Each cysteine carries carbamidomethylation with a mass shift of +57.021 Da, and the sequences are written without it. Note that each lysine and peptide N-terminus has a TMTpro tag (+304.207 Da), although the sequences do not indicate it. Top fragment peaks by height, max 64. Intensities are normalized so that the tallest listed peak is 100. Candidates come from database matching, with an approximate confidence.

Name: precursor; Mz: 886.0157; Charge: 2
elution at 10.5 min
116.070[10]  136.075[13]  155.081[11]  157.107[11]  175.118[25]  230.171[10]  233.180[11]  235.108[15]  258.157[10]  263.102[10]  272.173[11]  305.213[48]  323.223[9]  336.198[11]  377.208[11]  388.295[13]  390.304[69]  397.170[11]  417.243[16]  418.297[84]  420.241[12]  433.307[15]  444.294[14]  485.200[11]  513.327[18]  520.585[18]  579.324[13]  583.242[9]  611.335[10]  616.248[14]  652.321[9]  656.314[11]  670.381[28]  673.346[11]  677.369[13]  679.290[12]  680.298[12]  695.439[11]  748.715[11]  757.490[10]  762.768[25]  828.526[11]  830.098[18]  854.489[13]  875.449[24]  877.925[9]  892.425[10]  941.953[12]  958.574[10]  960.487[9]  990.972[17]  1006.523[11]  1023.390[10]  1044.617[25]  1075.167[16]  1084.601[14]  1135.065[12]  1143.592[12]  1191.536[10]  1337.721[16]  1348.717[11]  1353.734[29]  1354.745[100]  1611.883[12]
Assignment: IPPDSEATLVLVGR - strong
Elemental formula: C73[13C]7H136N18[15N]2O24; Calculated monoisotopic mass: 1770.0212 Da; Error: -2.5 ppm; Share of listed intensity explained: 29%; Backbone bonds with an ion: 5 of 13; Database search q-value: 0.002; Organism: Homo sapiens; Measured neutral mass: 1770.017 Da
Peak identities:
m/z 157.107: y1-H2O
m/z 175.118: y1
m/z 305.213: whole tag
m/z 390.304: a1
m/z 397.170: int(PPDS)
m/z 418.297: b1
m/z 444.294: y4
m/z 677.369: y13(2+)
m/z 757.490: y7
m/z 828.526: y8
m/z 1353.734: y13

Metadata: Sample organism: Homo sapiens. Recorded for this sample: run type: fraction series; material: spinal cord tissue; extract: high-pH reversed-phase peptide fraction; fraction: 86. For digestion, trypsin was used. Tandem mass spectra were obtained on Orbitrap Astral by means of HCD fragmentation.